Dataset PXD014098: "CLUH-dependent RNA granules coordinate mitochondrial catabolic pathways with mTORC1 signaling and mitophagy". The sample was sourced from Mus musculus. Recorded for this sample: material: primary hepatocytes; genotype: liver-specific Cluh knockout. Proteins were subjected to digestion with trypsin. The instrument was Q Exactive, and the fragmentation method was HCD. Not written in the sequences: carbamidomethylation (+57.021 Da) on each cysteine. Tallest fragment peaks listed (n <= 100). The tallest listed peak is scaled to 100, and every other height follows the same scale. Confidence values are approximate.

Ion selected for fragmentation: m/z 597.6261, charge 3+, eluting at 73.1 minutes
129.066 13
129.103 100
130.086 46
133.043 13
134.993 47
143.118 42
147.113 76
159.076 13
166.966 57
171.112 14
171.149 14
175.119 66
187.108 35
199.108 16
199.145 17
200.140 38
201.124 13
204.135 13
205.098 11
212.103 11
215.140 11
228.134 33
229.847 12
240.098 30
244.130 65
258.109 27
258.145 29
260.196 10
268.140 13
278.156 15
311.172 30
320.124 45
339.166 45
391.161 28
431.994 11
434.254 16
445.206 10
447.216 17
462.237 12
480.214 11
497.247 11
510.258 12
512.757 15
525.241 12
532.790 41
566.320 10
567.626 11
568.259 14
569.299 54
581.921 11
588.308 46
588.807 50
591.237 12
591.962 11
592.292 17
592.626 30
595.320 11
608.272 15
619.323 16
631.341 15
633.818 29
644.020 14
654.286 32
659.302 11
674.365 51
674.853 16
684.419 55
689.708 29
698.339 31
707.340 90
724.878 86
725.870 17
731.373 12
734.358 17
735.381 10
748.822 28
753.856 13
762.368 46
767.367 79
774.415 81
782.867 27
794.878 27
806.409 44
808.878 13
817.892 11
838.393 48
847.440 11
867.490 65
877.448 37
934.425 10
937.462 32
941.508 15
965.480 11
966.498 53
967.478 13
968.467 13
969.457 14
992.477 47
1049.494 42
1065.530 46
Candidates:
1) [-17.0265]-QRQEELCLERQYR - almost certain, 99%
Modifications: cyclisation to pyroglutamate on the N-terminus
Calculated monoisotopic mass: 1789.8530 Da
Precursor mass error: +2.0 ppm
Intensity explained: 16%
Stretches of unproven order: Q1-R2, C7-Y12
Assigned peaks: 175.12: y1, 512.76: y7++, 569.30: y8++, 633.82: y9++, 698.34: y10++, 762.37: y11++, 268.14: b2, 525.24: b4, 654.29: b5, 767.37: b6, 808.88: b12++, 734.36: y5-NH3, 847.44: y6-NH3, 753.86: y11-NH3++, 497.25: a4, 133.04: Imm-C(cam)